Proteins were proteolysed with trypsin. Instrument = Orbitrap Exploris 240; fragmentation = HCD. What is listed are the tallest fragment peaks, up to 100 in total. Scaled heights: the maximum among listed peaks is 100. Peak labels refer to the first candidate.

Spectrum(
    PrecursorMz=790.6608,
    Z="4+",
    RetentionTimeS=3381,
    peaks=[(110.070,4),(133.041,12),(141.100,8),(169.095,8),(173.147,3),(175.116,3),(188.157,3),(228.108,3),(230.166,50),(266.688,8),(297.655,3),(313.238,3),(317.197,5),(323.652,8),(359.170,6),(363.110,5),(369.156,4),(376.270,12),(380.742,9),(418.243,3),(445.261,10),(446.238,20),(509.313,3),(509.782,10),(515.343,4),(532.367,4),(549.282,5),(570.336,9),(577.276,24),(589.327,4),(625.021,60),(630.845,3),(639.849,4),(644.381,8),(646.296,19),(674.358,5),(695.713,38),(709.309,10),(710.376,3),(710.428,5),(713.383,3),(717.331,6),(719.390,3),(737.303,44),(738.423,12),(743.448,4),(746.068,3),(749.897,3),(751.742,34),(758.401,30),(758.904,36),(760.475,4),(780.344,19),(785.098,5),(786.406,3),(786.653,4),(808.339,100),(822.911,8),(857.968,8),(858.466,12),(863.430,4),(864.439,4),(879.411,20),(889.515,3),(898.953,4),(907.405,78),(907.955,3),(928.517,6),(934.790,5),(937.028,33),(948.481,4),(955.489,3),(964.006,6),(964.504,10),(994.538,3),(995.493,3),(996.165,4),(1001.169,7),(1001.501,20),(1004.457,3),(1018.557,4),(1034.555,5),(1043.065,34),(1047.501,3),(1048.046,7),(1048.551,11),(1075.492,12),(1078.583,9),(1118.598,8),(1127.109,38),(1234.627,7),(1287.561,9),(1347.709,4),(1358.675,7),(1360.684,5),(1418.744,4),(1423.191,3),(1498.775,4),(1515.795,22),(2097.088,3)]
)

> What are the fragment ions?
376.270 y1 +K(tmt) | 532.367 y2 +R | 266.688 y2^2 | 760.475 y4 +VE | 380.742 y4^2 | 889.515 y5 +E | 445.261 y5^2 | 1018.557 y6 +E | 509.782 y6^2 | 1234.627 y8 +SE | 1347.709 y9 +L | 674.358 y9^2 | 1418.744 y10 +A | 1515.795 y11 +P | 758.401 y11^2 | 937.028 y12^2 +K(tmt) | 625.021 y12^3 | 994.538 y13^2 +D | 1043.065 y14^2 +P | 695.713 y14^3 | 1078.583 y15^2 +A | 719.390 y15^3 | 1127.109 y16^2 +P | 751.742 y16^3 | 948.481 y21^3 | 317.197 b1 +(tmt)-S | 446.238 b2 +E | 577.276 b3 +M | 737.303 b4 +C(cam) | 808.339 b5 +A | 907.405 b6 +V | 1004.457 b7 +P | 1075.492 b8 +A | 1287.561 b10 +PD | 822.911 b11^2 +K(tmt) | 515.343 y2-NH3 | 644.381 y3-NH3 | 743.448 y4-NH3 | 1498.775 y11-NH3 | 928.517 y12-NH3^2 | 1034.555 y14-NH3^2 | 1118.598 y16-NH3^2 | 418.243 a2 | 549.282 a3 | 709.309 a4 | 780.344 a5 | 879.411 a6 | 1047.501 a8 | 786.406 precursor-NH3^4 | 141.100 int. PA-CO | 169.095 int. PA | 363.110 int. MC(cam)A | 570.336 int. PDK(tmt) | 738.423 int. PAPDK(tmt) | 133.041 immonium C(cam) | 230.166 tag ion | 758.904 y11^2 iso1 | 786.653 precursor-NH3^4 iso1

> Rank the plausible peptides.
(tmt)-SEMC(cam)AVPAPDK(tmt)PALSEEEVERK(tmt), high, 99%

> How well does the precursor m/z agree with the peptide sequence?
The error is -13.3 ppm, given a calculated m/z of 790.6713.

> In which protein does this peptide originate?
Eukaryotic translation initiation factor 4 gamma 3 (Eif4g3, Q80XI3), residues 1198 to 1219.

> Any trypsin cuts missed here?
Missed sites: 1, after R21.